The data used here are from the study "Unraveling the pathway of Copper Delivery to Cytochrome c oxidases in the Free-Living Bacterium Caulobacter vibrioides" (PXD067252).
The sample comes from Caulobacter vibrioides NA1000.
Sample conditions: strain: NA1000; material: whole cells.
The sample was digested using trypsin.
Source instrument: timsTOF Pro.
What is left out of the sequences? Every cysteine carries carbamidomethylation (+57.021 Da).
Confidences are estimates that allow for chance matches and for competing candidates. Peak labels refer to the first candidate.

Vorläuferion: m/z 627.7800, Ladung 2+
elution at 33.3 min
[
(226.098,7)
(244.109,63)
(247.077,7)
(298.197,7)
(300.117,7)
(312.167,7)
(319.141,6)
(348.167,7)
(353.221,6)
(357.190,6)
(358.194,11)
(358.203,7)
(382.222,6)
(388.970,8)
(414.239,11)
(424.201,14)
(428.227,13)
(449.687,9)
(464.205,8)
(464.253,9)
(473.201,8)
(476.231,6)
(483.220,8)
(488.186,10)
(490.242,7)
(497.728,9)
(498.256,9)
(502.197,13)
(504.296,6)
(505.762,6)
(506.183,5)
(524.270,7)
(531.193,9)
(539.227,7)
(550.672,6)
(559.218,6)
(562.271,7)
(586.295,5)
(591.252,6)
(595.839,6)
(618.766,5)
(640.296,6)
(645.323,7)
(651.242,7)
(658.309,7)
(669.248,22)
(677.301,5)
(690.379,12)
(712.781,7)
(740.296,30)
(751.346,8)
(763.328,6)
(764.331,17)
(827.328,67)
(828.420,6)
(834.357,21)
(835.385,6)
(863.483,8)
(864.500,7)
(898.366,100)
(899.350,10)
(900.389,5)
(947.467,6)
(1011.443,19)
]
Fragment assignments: y5 at 669.25, y6 at 740.30, y7 at 827.33, y8 at 898.37, y8 2+ at 449.69, y9 at 1011.44, b2 at 244.11, b3 at 357.19, b4 at 428.23, b6 at 586.30, y5-H2O at 651.24, y7-CH4SO at 763.33, b2-H2O at 226.10, p-H2O 2+ at 618.77
Interpretation: GWIASAMDM[+15.9949]EK
Estimated confidence: 0.70
Next best: GWIASAM[+15.9949]DMEK (0.30)
Localization is not certain.
Organism: Caulobacter vibrioides; Observed mass: 1253.545 Da